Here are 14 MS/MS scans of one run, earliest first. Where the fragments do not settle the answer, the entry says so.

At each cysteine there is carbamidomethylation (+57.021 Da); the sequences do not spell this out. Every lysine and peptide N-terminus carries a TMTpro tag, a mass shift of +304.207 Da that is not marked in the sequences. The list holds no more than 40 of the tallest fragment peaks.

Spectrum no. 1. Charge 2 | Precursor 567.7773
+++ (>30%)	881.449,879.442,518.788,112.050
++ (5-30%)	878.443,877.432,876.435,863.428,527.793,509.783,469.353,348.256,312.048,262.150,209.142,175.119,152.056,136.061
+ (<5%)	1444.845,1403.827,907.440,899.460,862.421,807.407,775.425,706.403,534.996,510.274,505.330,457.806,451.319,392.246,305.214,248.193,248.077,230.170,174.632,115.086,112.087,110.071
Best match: SISNS(ph)SR
Reliability: good, 85%
Other candidates: SIS(ph)NSSR [speculative, 10%]
PTMs: phosphorylation on S5 | Precursor error: -0.2 ppm
Ion assignments (best match): 112.087: imm R-17; 175.119: y1; 262.150: y2; 305.214: tag ion; 392.246: b1; 505.330: b2; 518.788: precursor-98^2+; 706.403: b4; 775.425: b5-98

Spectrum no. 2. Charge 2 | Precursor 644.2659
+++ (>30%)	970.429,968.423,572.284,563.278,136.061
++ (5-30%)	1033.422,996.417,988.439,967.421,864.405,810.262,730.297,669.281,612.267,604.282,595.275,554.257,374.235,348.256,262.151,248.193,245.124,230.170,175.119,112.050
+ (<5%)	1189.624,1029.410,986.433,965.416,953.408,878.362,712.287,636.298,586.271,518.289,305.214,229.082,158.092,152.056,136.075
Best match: S(ph)M(ox)DYESR
Reliability: firm, 99%
PTMs: phosphorylation on S1 and oxidation on M2 | Precursor error: -0.2 ppm | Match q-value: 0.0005
Ion assignments: 136.075: imm Y; 158.092: y1-17; 175.119: y1; 245.124: y2-17; 262.151: y2; 305.214: tag ion; 554.257: y4; 595.275: precursor-98^2+; 612.267: precursor-64^2+; 636.298: b3-98; 669.281: y5

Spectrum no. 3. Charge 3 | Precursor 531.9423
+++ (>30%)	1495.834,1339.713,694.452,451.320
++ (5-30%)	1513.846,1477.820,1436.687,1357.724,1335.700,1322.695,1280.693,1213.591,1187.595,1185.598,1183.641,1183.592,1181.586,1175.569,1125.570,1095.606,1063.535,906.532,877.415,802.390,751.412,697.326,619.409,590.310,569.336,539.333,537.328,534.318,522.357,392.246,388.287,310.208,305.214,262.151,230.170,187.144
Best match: SES(ph)PDSRK
Reliability: firm, 98%
PTMs: phosphorylation on S3 | Precursor error: -0.4 ppm | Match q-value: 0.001
Ion assignments: 305.214: tag ion; 392.246: b1; 451.320: y1; 590.310: b3-98; 694.452: y3; 802.390: b5-98; 906.532: y5

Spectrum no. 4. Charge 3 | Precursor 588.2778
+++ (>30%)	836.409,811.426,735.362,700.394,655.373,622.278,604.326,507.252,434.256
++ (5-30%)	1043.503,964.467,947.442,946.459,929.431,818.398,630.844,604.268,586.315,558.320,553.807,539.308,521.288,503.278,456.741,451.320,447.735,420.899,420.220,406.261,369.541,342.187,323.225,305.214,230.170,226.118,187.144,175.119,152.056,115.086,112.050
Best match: EST(ph)PQTLDSSASR
Reliability: good, 95%
PTMs: phosphorylation on T3 | Precursor error: +0.5 ppm | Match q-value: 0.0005
Ion assignments: 175.119: y1; 226.118: internal PQ; 305.214: tag ion; 406.261: a1; 420.220: y4; 434.256: b1; 503.278: b2-18; 507.252: y5; 521.288: b2; 604.268: y6-18; 604.326: b3-98; 622.278: y6; 735.362: y7; 818.398: y8-18; 836.409: y8; 946.459: y9-18; 947.442: y9-17; 964.467: y9; 1043.503: y10-18

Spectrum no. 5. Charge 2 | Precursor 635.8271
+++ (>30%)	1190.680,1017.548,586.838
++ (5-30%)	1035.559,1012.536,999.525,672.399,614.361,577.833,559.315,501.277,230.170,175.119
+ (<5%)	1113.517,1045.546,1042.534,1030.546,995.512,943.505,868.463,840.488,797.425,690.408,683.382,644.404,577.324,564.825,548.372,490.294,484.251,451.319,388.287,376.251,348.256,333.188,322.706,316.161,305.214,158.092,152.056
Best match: ANS(ph)LPAGTR
Reliability: firm, 99%
PTMs: phosphorylation on S3 | Precursor error: -0.5 ppm | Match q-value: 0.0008
Ion assignments: 158.092: y1-17; 175.119: y1; 305.214: tag ion; 316.161: y3-17; 333.188: y3; 348.256: a1; 376.251: b1; 484.251: y5-17; 490.294: b2; 501.277: y5; 559.315: b3-98; 586.838: precursor-98^2+; 614.361: y6; 672.399: b4-98; 683.382: y7-98; 797.425: y8-98; 840.488: b6-98

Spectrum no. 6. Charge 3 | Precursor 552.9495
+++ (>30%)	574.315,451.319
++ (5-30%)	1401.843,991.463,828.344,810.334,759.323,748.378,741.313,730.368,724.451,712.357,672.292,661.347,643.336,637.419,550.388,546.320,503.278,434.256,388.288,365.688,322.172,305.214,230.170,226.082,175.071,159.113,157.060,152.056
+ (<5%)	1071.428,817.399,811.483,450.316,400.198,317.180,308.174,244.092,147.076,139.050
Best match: ES(ph)ASSSSSVK
Reliability: firm, 99%
PTMs: phosphorylation on S2 | Precursor error: +0.1 ppm | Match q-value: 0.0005
Ion assignments: 147.076: internal SS-28; 157.060: internal SS-18; 175.071: internal SS; 305.214: tag ion; 434.256: b1; 451.319: y1; 503.278: b2-98; 550.388: y2; 574.315: b3-98; 637.419: y3; 661.347: b4-98; 672.292: b3; 724.451: y4; 741.313: b4-18; 748.378: b5-98; 759.323: b4; 811.483: y5; 828.344: b5-18

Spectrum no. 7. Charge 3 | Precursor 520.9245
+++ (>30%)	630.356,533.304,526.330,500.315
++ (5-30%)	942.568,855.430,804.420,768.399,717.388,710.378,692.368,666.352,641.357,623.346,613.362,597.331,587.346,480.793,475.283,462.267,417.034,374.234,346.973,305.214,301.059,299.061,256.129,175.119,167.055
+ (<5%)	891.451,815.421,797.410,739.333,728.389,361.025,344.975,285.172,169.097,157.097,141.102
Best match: TS(ph)PSSSPASLSR
Reliability: good, 85%
Other candidates: T(ph)SPSSSPASLSR [speculative, 15%]
PTMs: phosphorylation on S2 | Precursor error: -0.0 ppm | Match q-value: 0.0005
Ion assignments (best match): 141.102: internal PA-28; 169.097: internal PA; 175.119: y1; 256.129: internal SPA; 305.214: tag ion; 462.267: y4; 475.283: b2-98; 533.304: y5; 630.356: y6; 717.388: y7; 739.333: b4-18; 804.420: y8; 891.451: y9

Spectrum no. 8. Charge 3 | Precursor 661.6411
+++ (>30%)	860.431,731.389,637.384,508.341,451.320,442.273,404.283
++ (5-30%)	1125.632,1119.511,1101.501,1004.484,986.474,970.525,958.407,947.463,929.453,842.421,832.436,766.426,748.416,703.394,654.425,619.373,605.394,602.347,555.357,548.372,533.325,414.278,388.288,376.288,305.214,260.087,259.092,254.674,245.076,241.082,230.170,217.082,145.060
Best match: VES(ph)EESGDEEGK
Reliability: firm, 99%
PTMs: phosphorylation on S3 | Precursor error: +0.0 ppm | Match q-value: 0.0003
Ion assignments: 145.060: internal SG; 217.082: internal ES; 241.082: internal EE-18; 245.076: internal DE; 254.674: y2^2+; 259.092: internal EE; 260.087: internal SGD; 305.214: tag ion; 376.288: a1; 404.283: b1; 451.320: y1; 508.341: y2; 533.325: b2; 602.347: b3-98; 619.373: y3-18; 637.384: y3; 731.389: b4-98; 748.416: y4-18; 766.426: y4; 860.431: b5-98; 947.463: b6-98; 958.407: b5; 1004.484: b7-98; 1119.511: b8-98

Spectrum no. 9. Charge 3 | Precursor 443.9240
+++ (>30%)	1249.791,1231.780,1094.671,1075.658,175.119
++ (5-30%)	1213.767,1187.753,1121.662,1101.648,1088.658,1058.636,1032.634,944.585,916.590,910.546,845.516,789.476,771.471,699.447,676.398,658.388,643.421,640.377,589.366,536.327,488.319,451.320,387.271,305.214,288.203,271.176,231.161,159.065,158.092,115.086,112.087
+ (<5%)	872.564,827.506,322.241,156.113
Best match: RLS(ph)TTVLR
Reliability: firm, 98%
PTMs: phosphorylation on S3 | Precursor error: -0.0 ppm | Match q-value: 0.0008
Ion assignments: 112.087: imm R-17; 158.092: y1-17; 175.119: y1; 231.161: b1^2+; 271.176: y2-17; 288.203: y2; 305.214: tag ion; 387.271: y3; 488.319: y4; 589.366: y5; 643.421: b3-98; 658.388: y6-98; 771.471: y7-98; 845.516: b5-98; 944.585: b6-98

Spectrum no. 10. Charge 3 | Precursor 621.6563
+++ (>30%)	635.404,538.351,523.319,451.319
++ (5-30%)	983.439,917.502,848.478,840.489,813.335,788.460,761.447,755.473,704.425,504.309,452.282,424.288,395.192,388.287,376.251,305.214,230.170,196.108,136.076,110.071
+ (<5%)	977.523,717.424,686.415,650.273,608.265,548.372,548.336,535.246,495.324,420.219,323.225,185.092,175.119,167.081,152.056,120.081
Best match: FAPPAESGS(ph)PSK
Reliability: firm, 98%
PTMs: phosphorylation on S9 | Precursor error: -0.1 ppm
Ion assignments: 120.081: imm F; 167.081: internal PS-18; 185.092: internal PS; 305.214: tag ion; 395.192: internal PPAE; 424.288: a1; 451.319: y1; 452.282: b1; 495.324: a2; 523.319: b2; 538.351: y2; 635.404: y3; 704.425: y4-98; 717.424: b4; 761.447: y5-98; 788.460: b5; 848.478: y6-98; 917.502: b6; 977.523: y7-98

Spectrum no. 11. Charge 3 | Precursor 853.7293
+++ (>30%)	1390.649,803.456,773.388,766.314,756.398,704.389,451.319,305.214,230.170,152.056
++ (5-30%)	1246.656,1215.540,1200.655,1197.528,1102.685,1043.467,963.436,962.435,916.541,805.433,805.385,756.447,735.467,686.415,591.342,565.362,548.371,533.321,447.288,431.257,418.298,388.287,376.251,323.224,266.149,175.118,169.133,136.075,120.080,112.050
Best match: LGNDVISQDPSS(ph)PVSCNTER
Reliability: fair, 75%
Other candidates: LGNDVISQDPS(ph)SPVSCNTER [speculative, 15%]
Ion assignments (best match): 175.118: y1; 305.214: tag ion; 418.298: b1; 704.389: b4; 766.314: y6; 803.456: b5; 916.541: b6; 962.435: y8; 963.436: y8 13C; 1215.540: y11-98; 1246.656: b9

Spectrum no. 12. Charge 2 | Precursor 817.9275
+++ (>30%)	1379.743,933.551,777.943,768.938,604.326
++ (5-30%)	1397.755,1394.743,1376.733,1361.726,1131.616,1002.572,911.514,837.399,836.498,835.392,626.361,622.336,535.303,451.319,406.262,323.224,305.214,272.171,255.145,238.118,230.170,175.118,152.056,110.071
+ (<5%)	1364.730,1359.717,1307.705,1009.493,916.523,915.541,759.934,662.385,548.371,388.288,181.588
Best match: TES(ph)PPLPASVPR
Reliability: firm, 99%
PTMs: phosphorylation on S3 | Precursor error: +0.2 ppm
Ion assignments: 175.118: y1; 255.145: y2-17; 272.171: y2; 305.214: tag ion; 406.262: b1; 535.303: b2; 604.326: b3-98; 626.361: y6; 768.938: precursor-98^2+; 836.498: y8; 911.514: b6-98; 915.541: y9-18; 916.523: y9-17; 933.551: y9; 1002.572: y10-98; 1009.493: b6; 1131.616: y11-98

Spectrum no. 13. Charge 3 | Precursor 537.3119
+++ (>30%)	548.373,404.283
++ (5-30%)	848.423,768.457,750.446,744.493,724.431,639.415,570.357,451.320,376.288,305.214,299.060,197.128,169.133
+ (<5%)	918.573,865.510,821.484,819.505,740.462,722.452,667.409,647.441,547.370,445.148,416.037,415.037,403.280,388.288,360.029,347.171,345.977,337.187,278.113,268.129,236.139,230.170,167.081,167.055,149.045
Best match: VPS(ph)PTPVPK
Reliability: good, 95%
PTMs: phosphorylation on S3 | Precursor error: +0.1 ppm | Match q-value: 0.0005
Ion assignments: 169.133: internal PV-28; 197.128: internal PV; 305.214: tag ion; 376.288: a1; 404.283: b1; 451.320: y1; 548.373: y2; 570.357: b3-98; 647.441: y3; 667.409: b4-98; 744.493: y4; 768.457: b5-98; 848.423: b5-18; 865.510: b6-98

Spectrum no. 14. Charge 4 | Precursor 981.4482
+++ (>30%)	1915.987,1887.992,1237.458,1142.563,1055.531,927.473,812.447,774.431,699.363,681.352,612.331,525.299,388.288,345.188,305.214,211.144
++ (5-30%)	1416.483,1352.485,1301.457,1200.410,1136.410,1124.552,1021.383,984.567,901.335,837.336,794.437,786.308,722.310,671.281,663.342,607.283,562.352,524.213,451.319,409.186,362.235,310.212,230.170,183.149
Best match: GYSSLDQSPDEKPLVALDTDS(ph)DDDFDM(ox)SR
Reliability: good, 95%
PTMs: phosphorylation on S21 and oxidation on M27 | Precursor error: +0.0 ppm | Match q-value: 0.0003
Ion assignments: 183.149: internal PL-28; 211.144: internal PL; 305.214: tag ion; 310.212: internal PLV; 345.188: y3-64; 362.235: b1; 409.186: y3; 524.213: y4; 525.299: b2; 562.352: internal EK; 607.283: y5-64; 612.331: b3; 671.281: y5; 681.352: b4-18; 699.363: b4; 722.310: y6-64; 774.431: internal PDEK; 786.308: y6; 794.437: b5-18; 812.447: b5; 837.336: y7-64; 901.335: y7; 927.473: b6; 984.567: internal PDEKPL; 1055.531: b7; 1124.552: b8-18; 1142.563: b8; 1200.410: y10-98; 1301.457: y11-98; 1416.483: y12-98; 1887.992: a12; 1915.987: b12

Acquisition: The sample was taken from Mus musculus. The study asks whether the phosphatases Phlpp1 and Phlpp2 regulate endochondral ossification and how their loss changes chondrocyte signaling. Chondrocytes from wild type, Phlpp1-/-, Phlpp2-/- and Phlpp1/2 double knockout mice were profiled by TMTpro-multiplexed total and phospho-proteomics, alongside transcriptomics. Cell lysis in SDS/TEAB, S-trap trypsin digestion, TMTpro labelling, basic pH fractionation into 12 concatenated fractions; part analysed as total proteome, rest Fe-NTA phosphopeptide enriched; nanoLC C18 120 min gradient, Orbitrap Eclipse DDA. Sample conditions: material: chondrocytes; extract: phosphopeptide enriched (Fe-NTA); fraction: 02. For digestion, trypsin was used.